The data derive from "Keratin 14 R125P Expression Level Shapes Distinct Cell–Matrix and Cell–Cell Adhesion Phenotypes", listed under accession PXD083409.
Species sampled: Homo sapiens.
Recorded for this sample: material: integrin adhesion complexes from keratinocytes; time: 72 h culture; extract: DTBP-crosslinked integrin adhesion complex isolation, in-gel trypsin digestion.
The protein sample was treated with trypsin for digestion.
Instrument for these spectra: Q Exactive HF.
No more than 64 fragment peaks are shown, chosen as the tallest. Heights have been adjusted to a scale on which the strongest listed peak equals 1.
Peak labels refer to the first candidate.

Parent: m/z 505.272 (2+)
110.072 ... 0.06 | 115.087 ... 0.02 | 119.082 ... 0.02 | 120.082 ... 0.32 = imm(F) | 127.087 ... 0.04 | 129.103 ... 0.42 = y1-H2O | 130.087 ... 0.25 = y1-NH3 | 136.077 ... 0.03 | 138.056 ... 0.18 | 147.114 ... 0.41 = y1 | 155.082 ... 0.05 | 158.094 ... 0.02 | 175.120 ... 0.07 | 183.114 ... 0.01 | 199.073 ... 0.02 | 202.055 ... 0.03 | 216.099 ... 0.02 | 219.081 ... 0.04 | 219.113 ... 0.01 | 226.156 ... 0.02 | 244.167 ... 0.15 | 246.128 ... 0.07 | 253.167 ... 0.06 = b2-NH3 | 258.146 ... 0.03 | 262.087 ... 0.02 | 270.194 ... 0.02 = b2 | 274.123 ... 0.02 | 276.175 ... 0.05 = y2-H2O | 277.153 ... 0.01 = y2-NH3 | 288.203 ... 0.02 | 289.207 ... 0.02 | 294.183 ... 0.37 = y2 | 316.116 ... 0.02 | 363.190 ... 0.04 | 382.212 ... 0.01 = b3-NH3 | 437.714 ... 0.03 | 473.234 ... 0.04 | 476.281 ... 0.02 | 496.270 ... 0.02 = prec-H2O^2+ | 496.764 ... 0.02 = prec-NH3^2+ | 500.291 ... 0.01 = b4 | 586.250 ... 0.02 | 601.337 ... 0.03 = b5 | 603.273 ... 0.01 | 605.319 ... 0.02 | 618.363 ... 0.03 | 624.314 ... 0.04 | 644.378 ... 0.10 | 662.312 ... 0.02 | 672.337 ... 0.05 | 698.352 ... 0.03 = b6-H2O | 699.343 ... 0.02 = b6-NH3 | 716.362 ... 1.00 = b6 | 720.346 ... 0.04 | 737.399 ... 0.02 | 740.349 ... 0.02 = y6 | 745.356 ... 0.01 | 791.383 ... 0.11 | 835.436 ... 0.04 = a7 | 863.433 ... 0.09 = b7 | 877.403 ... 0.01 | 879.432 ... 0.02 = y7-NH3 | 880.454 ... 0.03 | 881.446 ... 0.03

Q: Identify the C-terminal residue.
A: K (lysine).

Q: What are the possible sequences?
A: IRETTDFK [99%]

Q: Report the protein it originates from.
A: Filamin-B (FLNB, O75369), residues 469 to 476.

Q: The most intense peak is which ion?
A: The ion observed at m/z 716.362 is b6. It represents the first 6 residues (IRETTD), charge 1+.

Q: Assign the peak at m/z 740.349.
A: The peak at m/z 740.349 is y6: the last 6 residues (ETTDFK), charge 1+.

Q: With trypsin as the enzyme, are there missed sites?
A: Yes: after R2 (1 in all).